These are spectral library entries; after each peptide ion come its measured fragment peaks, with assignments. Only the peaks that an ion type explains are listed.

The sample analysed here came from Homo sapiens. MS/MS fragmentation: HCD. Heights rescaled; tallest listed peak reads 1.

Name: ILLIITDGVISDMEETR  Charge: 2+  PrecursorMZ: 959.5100
> 175.119   0.05 <y1+>
> 199.180   0.42 <a2+>
> 227.175   0.77 <b2+>
> 276.168   0.21 <y2+>
> 340.260   1.00 <b3+>
> 405.209   0.12 <y3+>
> 425.348   0.28 <a4+>
> 441.309   0.04 <int(LIIT)>
> 453.344   0.58 <b4+>
> 534.254   0.05 <y4+>
> 566.429   0.12 <b5+>
> 649.463   0.05 <b6-H2O+>
> 665.291   0.13 <y5+>
> 764.489   0.03 <b7-H2O+>
> 780.317   0.20 <y6+>
> 782.496   0.05 <b7+>
> 839.532   0.04 <b8+>
> 867.351   0.74 <y7+>
> 938.588   0.07 <b9+>
> 980.434   0.69 <y8+>
> 1079.508   0.12 <y9+>
> 1136.528   0.45 <y10+>
> 1251.557   0.23 <y11+>
> 1352.598   0.43 <y12+>
> 1465.681   0.25 <y13+>
Match confidence: 99%

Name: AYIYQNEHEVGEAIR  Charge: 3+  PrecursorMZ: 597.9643
> 110.073   0.45 <immonium H>
> 136.077   1.00 <immonium Y>
> 175.120   0.13 <y1+>
> 207.115   0.95 <a2+>
> 235.110   0.50 <b2+>
> 249.162   0.22 <int(YI-CO)>
> 277.157   0.07 <int(YI)>
> 292.131   0.14 <int(YQ)>
> 348.196   0.09 <b3+>
> 359.243   0.10 <y3+>
> 455.744   0.10 <y8++>
> 545.311   0.26 <y5+>
> 577.288   0.17 <y10++>
> 632.314   0.21 <y11-H2O++>
> 632.809   0.42 <y11-NH3++>
> 641.319   0.17 <y11++>
> 644.378   0.21 <y6+>
> 714.336   0.08 <y12-NH3++>
> 722.851   0.91 <y12++>
> 770.391   0.12 <y13-H2O++>
> 773.426   0.28 <y7+>
> 779.394   0.51 <y13++>
> 910.482   0.29 <y8+>
> 1039.527   0.11 <y9+>
> 1153.572   0.20 <y10+>
Match confidence: 99%

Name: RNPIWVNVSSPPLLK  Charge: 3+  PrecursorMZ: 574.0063
> 129.104   0.05 <y1-H2O+>
> 130.088   0.03 <y1-NH3+>
> 147.114   0.05 <y1+>
> 159.093   0.30 <immonium W>
> 186.125   0.14 <int(VN-CO)>
> 211.146   0.03 <int(PI)>
> 214.121   0.21 <int(VN)>
> 260.199   0.05 <y2+>
> 271.154   0.11 <b2+>
> 284.199   0.05 <y5++>
> 308.199   0.09 <int(PPL)>
> 318.711   0.04 <y6-H2O++>
> 334.190   0.14 <b5++>
> 383.725   0.08 <b6++>
> 395.234   0.05 <int(SPPL)>
> 400.201   0.04 <int(WVN)>
> 421.285   0.09 <int(PPLL)>
> 440.747   0.05 <b7++>
> 453.297   0.13 <a4+>
> 470.338   0.13 <y4+>
> 481.293   0.63 <b4+>
> 490.281   0.09 <b8++>
> 525.285   0.04 <b9-NH3++>
> 567.392   0.78 <y5+>
> 636.414   0.04 <y6-H2O+>
> 639.379   0.17 <a5+>
> 654.425   0.38 <y6+>
> 667.373   1.00 <b5+>
> 723.446   0.05 <y7-H2O+>
> 738.447   0.16 <a6+>
> 741.457   0.92 <y7+>
> 766.443   0.44 <b6+>
> 840.528   0.21 <y8+>
> 852.488   0.06 <a7+>
> 880.486   0.71 <b7+>
> 937.549   0.08 <y9-NH3+>
> 954.572   0.28 <y9+>
Match confidence: 99%